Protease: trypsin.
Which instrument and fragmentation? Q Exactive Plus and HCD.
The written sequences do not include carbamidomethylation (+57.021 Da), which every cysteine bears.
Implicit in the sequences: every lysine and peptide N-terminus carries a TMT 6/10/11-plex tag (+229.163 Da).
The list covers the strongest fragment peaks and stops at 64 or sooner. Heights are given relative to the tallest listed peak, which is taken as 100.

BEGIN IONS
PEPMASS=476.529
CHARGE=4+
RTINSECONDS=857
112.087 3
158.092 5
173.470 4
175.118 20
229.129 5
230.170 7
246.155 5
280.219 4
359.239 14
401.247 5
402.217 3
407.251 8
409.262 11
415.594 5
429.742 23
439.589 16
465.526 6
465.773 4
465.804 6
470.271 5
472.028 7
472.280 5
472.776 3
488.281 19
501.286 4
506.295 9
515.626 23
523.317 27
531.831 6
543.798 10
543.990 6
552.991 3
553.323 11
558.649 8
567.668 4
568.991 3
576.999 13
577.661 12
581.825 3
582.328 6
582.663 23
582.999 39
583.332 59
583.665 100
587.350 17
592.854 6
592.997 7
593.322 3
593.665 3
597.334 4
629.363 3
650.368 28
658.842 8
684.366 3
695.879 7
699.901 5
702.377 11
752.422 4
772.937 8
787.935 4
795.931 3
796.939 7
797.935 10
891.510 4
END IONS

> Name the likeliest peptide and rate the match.
KTELDRDVEIAR
Assignment confidence: very high, 99%

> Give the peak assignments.
mz,ion
112.087,imm(R-NH3)
158.092,y(1)-NH3+
175.118,y(1)+
229.129,y(2)-NH3+
230.170,whole tag
246.155,y(2)+
359.239,y(3)+
401.247,b(6)+++
409.262,b(3)++
429.742,y(7)++
439.589,b(7)+++
465.804,b(4)++
470.271,y(4)-H2O+
472.028,p-H2O++++
472.280,p-H2O++++ M+1
488.281,y(4)+
515.626,b(9)+++
523.317,b(5)++
543.798,y(9)++
553.323,b(10)+++
576.999,b(11)+++
587.350,y(5)+
592.854,b(6)-NH3++
650.368,b(7)-NH3++
658.842,y(11)++
684.366,y(6)-H2O+
699.901,b(8)-NH3++
702.377,y(6)+
772.937,b(9)++

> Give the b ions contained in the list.
b3, b4, b5, b6, b7, b9, b10 and b11.

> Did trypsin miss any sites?
2, after K1 and R6.

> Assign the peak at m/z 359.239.
m/z 359.239 is due to y(3)+, that is, the last 3 residues (IAR), charge 1+.

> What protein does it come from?
Band 7 domain-containing protein (CTHT_0019930, G0S372, Chaetomium thermophilum), residues 285 to 296.